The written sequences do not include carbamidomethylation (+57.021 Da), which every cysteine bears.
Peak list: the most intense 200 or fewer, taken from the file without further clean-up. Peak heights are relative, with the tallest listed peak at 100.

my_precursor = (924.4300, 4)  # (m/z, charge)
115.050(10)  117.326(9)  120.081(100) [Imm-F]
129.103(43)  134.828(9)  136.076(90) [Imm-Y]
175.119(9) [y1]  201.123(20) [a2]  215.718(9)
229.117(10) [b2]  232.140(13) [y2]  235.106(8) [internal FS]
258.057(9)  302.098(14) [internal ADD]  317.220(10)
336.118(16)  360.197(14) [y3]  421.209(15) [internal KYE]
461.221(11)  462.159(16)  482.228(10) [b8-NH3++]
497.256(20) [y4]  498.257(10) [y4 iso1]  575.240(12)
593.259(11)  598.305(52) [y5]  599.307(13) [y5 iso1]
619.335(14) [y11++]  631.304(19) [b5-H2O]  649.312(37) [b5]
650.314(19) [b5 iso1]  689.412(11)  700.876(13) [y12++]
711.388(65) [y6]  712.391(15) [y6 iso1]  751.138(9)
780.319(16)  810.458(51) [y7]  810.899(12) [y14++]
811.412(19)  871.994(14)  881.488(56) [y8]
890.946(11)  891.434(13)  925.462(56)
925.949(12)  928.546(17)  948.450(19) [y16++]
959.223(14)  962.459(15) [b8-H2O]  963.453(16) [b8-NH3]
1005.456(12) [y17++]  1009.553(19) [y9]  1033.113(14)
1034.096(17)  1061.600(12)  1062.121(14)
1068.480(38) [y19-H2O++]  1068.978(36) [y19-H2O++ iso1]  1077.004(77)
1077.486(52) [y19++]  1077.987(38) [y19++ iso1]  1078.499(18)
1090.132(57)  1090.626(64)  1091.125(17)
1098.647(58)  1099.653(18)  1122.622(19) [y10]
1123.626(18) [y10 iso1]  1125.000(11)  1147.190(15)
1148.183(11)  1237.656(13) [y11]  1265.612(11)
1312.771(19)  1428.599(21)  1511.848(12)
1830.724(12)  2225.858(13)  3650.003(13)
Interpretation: EVKYEPFSFADDIGSNN[Deamidated]CGYYDLQAVLTHQGR, probability 55% / EVKYEPFSFADDIGSNNCGYYDLQAVLTHQGR isolated at M+1, probability 20% / EVKYEPFSFADDIGSN[Deamidated]NCGYYDLQAVLTHQGR, probability 10%
Species: Homo sapiens; Observed mass: 3693.691 Da

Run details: Species sampled: Homo sapiens. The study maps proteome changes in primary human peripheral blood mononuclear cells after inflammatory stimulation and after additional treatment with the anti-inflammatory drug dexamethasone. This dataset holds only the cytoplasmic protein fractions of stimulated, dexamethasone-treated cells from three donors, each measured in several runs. Recorded for this sample: material: peripheral blood mononuclear cells; treatment: inflammatory stimulation plus dexamethasone; extract: cytoplasmic proteins. Peptides were produced with trypsin as the protease. The fragments were produced by HCD.